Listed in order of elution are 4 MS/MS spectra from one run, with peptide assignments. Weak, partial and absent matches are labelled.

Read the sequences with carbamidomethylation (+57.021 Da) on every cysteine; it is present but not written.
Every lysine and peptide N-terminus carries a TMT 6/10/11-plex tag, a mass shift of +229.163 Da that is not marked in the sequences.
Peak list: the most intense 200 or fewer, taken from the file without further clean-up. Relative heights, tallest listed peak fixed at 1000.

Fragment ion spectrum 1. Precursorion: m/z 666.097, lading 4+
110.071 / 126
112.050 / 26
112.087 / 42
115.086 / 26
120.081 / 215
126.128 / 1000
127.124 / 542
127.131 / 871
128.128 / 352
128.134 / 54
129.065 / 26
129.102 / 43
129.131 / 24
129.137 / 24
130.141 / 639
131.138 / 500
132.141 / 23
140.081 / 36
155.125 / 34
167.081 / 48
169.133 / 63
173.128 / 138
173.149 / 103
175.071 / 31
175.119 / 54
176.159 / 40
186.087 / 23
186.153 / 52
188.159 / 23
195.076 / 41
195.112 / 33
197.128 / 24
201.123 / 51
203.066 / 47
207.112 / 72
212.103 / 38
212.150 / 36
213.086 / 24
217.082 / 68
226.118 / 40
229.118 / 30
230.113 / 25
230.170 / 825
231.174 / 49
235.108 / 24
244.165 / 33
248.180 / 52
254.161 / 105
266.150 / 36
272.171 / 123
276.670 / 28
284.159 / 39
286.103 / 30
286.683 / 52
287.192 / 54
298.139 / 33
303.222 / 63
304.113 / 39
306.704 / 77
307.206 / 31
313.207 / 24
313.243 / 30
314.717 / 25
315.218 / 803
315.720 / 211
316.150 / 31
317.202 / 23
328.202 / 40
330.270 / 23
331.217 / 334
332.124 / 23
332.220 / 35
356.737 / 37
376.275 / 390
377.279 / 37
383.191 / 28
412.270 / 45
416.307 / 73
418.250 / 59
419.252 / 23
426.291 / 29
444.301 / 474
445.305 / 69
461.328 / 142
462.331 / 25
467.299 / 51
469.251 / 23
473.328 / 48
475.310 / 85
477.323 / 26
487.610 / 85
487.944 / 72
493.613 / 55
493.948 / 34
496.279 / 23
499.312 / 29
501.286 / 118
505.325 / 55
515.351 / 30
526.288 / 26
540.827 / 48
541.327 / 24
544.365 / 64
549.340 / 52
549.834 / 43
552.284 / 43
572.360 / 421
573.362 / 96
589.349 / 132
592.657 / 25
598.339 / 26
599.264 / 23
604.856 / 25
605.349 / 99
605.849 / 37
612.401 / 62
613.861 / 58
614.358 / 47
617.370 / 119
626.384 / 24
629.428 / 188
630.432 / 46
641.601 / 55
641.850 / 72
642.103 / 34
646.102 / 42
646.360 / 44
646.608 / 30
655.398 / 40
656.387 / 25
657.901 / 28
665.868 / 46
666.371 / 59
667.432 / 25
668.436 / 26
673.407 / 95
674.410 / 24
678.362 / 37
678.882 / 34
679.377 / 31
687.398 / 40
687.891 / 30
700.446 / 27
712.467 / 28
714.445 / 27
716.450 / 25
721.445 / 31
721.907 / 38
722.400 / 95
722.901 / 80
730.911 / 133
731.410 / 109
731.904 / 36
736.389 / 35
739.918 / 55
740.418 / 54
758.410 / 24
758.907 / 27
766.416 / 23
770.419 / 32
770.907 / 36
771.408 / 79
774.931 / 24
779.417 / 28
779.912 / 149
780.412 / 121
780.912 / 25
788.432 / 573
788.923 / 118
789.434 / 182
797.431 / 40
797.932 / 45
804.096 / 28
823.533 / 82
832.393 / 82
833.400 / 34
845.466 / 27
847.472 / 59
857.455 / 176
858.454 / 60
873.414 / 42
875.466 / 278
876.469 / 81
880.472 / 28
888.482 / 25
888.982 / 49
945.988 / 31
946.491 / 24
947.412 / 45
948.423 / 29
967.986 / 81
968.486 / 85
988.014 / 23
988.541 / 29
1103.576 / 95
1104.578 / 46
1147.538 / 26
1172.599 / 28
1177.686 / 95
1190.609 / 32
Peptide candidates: {"TLQTDSIDSFETQRT(ph)PRK": 0.98}
Theoretical neutral mass: 2660.3577 Da
Intensity explained: 70%
Bonds covered: 11 of 17
Taxon: Homo sapiens
Assignments:
mz,ion
376.275,y1
629.428,y3
315.218,y3++
736.389,y9++
331.217,b1
444.301,b2
572.360,b3
673.407,b4
788.432,b5
875.466,b6
988.541,b7
1103.576,b8
1190.609,b9
515.351,y2-NH3
612.401,y3-NH3
306.704,y3-NH3++
712.467,y4-H3PO4
356.737,y4-H3PO4++
549.340,y7-H3PO4++
613.861,y8-H3PO4++
687.398,y9-H3PO4++
730.911,y10-H3PO4++
888.482,y13-H3PO4++
945.988,y14-H3PO4++
426.291,b2-H2O
655.398,b4-H2O
656.387,b4-NH3
770.419,b5-H2O
771.408,b5-NH3
857.455,b6-H2O
1172.599,b9-H2O
967.986,b15-H3PO4++
303.222,a1
416.307,a2
544.365,a3
847.472,a6
641.601,parent-H3PO4++++
173.128,int SI-CO
175.071,int DS-CO
201.123,int SI
203.066,int DS
207.112,int SF-CO
212.103,int QT-H2O
217.082,int TD
229.118,int ID
230.113,int QT
235.108,int SF
254.161,int PR
286.103,int TDS-H2O
298.139,int DSI-H2O
304.113,int TDS
316.150,int DSI
112.087,immonium R-NH3
120.081,immonium F
230.170,cleaved tag
126.128,tag reporter
127.124,tag reporter
127.131,tag reporter
128.128,tag reporter
128.134,tag reporter
129.131,tag reporter
129.137,tag reporter
130.141,tag reporter
131.138,tag reporter
132.141,tag reporter 13C
231.174,cleaved tag 13C
307.206,y3-NH3++ 13C
315.720,y3++ 13C
332.220,b1 13C
377.279,y1 13C
445.305,b2 13C
573.362,b3 13C
614.358,y8-H3PO4++ 13C
630.432,y3 13C
641.850,parent-H3PO4++++ 13C
642.103,parent-H3PO4++++ 13C2
674.410,b4 13C
731.410,y10-H3PO4++ 13C
789.434,b5 13C
858.454,b6-H2O 13C
876.469,b6 13C
888.982,y13-H3PO4++ 13C
946.491,y14-H3PO4++ 13C
968.486,b15-H3PO4++ 13C
1104.578,b8 13C

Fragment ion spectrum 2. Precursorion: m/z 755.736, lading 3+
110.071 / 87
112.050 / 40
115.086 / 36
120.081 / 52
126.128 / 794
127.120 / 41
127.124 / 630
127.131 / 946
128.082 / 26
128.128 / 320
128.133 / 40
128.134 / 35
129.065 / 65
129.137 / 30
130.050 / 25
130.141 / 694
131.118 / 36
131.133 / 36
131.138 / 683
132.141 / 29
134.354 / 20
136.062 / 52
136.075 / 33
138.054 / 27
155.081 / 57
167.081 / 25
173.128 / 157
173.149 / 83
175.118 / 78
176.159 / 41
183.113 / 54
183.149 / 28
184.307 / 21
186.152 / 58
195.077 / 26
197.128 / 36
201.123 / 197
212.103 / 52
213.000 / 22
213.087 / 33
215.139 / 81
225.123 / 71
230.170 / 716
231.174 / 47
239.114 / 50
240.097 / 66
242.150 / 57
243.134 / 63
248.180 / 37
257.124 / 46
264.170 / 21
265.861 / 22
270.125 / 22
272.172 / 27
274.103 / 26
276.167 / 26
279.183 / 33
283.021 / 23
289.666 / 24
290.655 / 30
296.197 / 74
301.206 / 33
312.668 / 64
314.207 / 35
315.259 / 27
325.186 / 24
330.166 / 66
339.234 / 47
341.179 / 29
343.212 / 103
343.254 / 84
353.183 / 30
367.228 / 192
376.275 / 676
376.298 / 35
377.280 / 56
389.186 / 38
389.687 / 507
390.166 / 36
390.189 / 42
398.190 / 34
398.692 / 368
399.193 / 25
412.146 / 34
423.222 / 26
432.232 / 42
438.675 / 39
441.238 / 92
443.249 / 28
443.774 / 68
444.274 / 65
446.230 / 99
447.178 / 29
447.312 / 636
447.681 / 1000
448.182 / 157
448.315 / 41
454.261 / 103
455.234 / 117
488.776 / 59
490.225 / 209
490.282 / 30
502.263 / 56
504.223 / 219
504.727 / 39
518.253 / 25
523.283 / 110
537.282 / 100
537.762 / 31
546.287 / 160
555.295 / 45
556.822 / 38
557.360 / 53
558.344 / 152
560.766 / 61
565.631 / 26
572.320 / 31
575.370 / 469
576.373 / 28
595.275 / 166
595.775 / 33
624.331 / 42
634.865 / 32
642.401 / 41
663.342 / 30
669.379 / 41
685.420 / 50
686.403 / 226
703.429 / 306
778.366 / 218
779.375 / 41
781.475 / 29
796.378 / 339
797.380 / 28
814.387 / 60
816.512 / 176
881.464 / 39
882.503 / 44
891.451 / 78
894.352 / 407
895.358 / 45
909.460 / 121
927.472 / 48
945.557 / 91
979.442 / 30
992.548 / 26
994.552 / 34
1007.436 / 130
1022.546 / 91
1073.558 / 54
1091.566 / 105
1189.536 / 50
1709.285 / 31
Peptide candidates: {"HSS(ph)TGDLLSLELQQAK": 0.65, "HSST(ph)GDLLSLELQQAK": 0.30}
Positional isomers that this scan does not fully resolve.
Taxon: Homo sapiens
Assignments (first sequence):
mz,ion
376.275,y1
447.312,y2
575.370,y3
703.429,y4
816.512,y5
945.557,y6
367.228,b1
454.261,b2
390.166,b5++
894.352,b6
447.681,b6++
1007.436,b7
504.223,b7++
560.766,b8++
557.360,y3-H2O
558.344,y3-NH3
685.420,y4-H2O
686.403,y4-NH3
523.283,b3-H3PO4
624.331,b4-H3PO4
312.668,b4-H3PO4++
341.179,b5-H3PO4++
796.378,b6-H3PO4
398.692,b6-H3PO4++
438.675,b6-H2O++
909.460,b7-H3PO4
455.234,b7-H3PO4++
1022.546,b8-H3PO4
1189.536,b9-H2O
555.295,b9-H3PO4++
595.275,b9-H2O++
339.234,a1
979.442,a7
173.128,int LS-CO
183.113,int LS-H2O
201.123,int LS
215.139,int LE-CO
225.123,int LE-H2O
242.150,int LQ
243.134,int LE
257.124,int QQ
274.103,int TGD
296.197,int LLS-H2O
314.207,int LLS
330.166,int SLE
443.249,int LSLE
110.071,immonium H
230.170,cleaved tag
126.128,tag reporter
127.120,tag reporter
127.124,tag reporter
127.131,tag reporter
128.128,tag reporter
128.133,tag reporter
128.134,tag reporter
129.137,tag reporter
130.141,tag reporter
131.133,tag reporter
131.138,tag reporter
132.141,tag reporter 13C
231.174,cleaved tag 13C
377.280,y1 13C
399.193,b6-H3PO4++ 13C
448.182,b6++ 13C
448.315,y2 13C
504.727,b7++ 13C
576.373,y3 13C
595.775,b9-H2O++ 13C
797.380,b6-H3PO4 13C
895.358,b6 13C

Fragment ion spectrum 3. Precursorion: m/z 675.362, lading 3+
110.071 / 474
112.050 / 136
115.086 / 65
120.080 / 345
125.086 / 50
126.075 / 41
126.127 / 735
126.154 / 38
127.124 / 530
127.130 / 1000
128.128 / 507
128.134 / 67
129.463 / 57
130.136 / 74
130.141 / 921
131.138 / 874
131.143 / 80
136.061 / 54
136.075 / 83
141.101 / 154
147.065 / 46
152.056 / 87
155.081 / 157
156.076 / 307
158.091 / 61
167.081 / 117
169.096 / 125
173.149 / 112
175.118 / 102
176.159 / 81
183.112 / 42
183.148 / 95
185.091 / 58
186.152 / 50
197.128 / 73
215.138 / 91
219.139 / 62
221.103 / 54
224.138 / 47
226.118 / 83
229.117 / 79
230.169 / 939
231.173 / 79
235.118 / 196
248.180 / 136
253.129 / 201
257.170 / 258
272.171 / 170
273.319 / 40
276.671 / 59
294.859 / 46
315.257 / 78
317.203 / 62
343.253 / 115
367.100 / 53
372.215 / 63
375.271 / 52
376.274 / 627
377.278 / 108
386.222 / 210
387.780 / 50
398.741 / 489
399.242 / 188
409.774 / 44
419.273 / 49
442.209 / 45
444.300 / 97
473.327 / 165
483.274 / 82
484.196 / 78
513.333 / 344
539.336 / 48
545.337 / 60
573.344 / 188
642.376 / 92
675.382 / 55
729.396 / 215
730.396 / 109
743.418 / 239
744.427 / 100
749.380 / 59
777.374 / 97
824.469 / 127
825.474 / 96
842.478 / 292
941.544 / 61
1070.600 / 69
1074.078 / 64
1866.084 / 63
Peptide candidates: {"ITESS(ph)LVEITEHK": 0.60, "ITES(ph)SLVEITEHK": 0.40}
Positional isomers that this scan does not fully resolve.
Taxon: Homo sapiens
Assignments (first sequence):
mz,ion
376.274,y1
513.333,y2
257.170,y2++
642.376,y3
743.418,y4
372.215,y4++
343.253,b1
444.300,b2
573.344,b3
729.396,b5-H3PO4
842.478,b6-H3PO4
941.544,b7-H3PO4
315.257,a1
110.071,immonium H
230.169,cleaved tag
126.127,tag reporter
127.124,tag reporter
127.130,tag reporter
128.128,tag reporter
128.134,tag reporter
130.136,tag reporter
130.141,tag reporter
131.138,tag reporter
131.143,tag reporter
231.173,cleaved tag 13C
377.278,y1 13C
730.396,b5-H3PO4 13C
744.427,y4 13C

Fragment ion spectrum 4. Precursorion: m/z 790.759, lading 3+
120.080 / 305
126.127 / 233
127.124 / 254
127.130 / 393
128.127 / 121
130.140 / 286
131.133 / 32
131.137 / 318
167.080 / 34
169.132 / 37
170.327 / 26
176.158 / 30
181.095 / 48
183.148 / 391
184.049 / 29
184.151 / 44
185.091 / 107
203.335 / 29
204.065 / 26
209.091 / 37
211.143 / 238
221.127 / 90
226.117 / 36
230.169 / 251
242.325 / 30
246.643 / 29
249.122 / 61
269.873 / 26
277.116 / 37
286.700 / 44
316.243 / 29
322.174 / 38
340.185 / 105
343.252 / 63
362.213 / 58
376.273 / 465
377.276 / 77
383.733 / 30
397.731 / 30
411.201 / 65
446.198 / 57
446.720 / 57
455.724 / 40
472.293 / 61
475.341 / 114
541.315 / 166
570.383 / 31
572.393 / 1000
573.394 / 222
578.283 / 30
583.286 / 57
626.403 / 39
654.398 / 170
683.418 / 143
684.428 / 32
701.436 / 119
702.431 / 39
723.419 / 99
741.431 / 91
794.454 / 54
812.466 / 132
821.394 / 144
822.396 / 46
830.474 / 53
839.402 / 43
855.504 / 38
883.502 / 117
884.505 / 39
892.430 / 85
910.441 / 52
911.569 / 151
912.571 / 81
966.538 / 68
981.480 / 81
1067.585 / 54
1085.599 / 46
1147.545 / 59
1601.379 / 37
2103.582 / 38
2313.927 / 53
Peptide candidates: {"LES(ph)LSAATTFEPLEPVK": 0.99}
Theoretical neutral mass: 2369.2537 Da
Intensity explained: 81%
Bonds covered: 10 of 16
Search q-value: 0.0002
Taxon: Homo sapiens
Assignments:
mz,ion
376.273,y1
475.341,y2
572.393,y3
286.700,y3++
701.436,y4
911.569,y6
343.252,b1
472.293,b2
839.402,b5
910.441,b6
981.480,b7
683.418,y4-H2O
541.315,b3-H3PO4
654.398,b4-H3PO4
741.431,b5-H3PO4
821.394,b5-H2O
812.466,b6-H3PO4
892.430,b6-H2O
883.502,b7-H3PO4
1085.599,b9-H3PO4
183.148,int PL-CO
211.143,int PL
221.127,int TF-CO
249.122,int TF
277.116,int FE
322.174,int EPL-H2O
340.185,int EPL
120.080,immonium F
230.169,cleaved tag
126.127,tag reporter
127.124,tag reporter
127.130,tag reporter
128.127,tag reporter
130.140,tag reporter
131.133,tag reporter
131.137,tag reporter
184.151,int PL-CO 13C
377.276,y1 13C
573.394,y3 13C
822.396,b5-H2O 13C
884.505,b7-H3PO4 13C
912.571,y6 13C

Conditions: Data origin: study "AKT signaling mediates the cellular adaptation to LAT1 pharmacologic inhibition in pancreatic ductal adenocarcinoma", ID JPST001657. Organism of origin: Homo sapiens. Peptides were generated by digestion with trypsin. The mass spectrometer was Q Exactive.